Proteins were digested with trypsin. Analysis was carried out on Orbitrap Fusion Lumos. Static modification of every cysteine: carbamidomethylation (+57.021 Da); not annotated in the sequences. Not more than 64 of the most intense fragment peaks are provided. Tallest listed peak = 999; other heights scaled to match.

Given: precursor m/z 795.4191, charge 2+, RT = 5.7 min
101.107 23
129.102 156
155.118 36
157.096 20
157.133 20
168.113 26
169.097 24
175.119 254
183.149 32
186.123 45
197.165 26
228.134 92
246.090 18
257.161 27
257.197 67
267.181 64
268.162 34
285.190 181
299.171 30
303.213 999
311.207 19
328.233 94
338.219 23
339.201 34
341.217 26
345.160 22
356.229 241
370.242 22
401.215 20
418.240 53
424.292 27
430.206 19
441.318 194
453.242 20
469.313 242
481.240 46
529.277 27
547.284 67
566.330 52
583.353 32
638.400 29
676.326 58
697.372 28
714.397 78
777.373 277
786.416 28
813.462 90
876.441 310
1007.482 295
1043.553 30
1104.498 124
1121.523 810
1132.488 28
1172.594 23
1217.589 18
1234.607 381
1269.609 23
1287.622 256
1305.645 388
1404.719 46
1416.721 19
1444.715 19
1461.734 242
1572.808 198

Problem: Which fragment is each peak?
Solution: y1+ +R (175.119), y2+ +K (303.213), y3+ +D (418.240), y4+ +E (547.284), y5+ +E (676.326), y6+ +T (777.373), y7+ +V (876.441), y8+ +M (1007.482), y9+ +N (1121.523), y10+ +I (1234.607), y11+ +A (1305.645), y12+ +V (1404.719), y13+ +G (1461.734), b2+ +KG (186.123), b3+ +V (285.190), b4+ +A (356.229), b5+ +I (469.313), b6+ +N (583.353), b7+ +M (714.397), b8+ +V (813.462), b10+ +TE (1043.553), b11+ +E (1172.594), b12+ +D (1287.622), y3-NH3+ (401.215), y4-H2O+ (529.277), y9-NH3+ (1104.498), y10-NH3+ (1217.589), y13-NH3+ (1444.715), b2-H2O+ (168.113), b2-NH3+ (169.097), b3-H2O+ (267.181), b3-NH3+ (268.162), b4-H2O+ (338.219), b4-NH3+ (339.201), b6-NH3+ (566.330), b7-NH3+ (697.372), b12-H2O+ (1269.609), a1+ (101.107), a3+ (257.197), a4+ (328.233), a5+ (441.318), precursor-H2O++ (786.416), internal GV-CO (129.102), internal GV (157.096), internal IN (228.134), internal NM (246.090), internal AIN (299.171), internal GVAI (341.217), internal NMV (345.160)

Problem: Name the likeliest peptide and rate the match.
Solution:
1. KGVAINMVTEEDKR (confidence 99%)

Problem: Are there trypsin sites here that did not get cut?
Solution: The sequence shows 2: after K1 and K13.

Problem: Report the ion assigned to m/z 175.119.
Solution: m/z 175.119 is labelled y1+, which refers to the last residue (R), charge 1+.

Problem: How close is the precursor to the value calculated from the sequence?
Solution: From the calculated m/z, 795.4194, an error of -0.4 ppm follows.